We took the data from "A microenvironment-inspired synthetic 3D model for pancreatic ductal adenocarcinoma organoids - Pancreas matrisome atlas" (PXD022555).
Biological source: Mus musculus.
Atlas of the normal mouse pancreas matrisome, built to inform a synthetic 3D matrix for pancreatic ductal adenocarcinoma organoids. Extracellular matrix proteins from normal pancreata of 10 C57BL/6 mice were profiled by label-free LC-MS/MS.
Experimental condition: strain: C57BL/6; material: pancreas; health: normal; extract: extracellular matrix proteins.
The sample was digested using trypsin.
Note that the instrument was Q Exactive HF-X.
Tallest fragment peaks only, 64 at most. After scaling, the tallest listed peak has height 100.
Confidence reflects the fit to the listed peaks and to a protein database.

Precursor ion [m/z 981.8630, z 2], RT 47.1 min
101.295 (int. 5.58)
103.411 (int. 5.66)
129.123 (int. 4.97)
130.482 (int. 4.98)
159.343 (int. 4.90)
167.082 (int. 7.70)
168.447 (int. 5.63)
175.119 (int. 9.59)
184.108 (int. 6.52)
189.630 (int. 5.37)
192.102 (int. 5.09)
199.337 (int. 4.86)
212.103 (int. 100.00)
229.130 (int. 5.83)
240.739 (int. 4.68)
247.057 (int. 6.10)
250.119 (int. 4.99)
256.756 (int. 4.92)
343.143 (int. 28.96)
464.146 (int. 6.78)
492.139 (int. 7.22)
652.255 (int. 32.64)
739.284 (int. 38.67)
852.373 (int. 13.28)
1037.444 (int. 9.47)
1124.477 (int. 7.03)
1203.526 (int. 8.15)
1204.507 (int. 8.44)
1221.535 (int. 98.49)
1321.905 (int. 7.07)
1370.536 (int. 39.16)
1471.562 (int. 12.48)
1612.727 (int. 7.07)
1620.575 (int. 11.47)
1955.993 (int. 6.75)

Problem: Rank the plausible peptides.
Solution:
#1 PNMC[Methylthio]TC[Methylthio]PSGQISPSC[Methylthio]GSR (99%)

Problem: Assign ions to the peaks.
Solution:
175.119,y1
184.108,a2
212.103,b2
247.057,int. C[Methylthio]P
343.143,b3
464.146,a4
492.139,b4
652.255,y6
739.284,y7
852.373,y8
1037.444,y10
1124.477,y11
1203.526,y12-18
1204.507,y12-17
1221.535,y12
1370.536,y13
1471.562,y14
1620.575,y15

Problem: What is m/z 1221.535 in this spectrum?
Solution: The ion at m/z 1221.535 is y12, corresponding to the last 12 residues (PSGQISPSCGSR), charge 1+.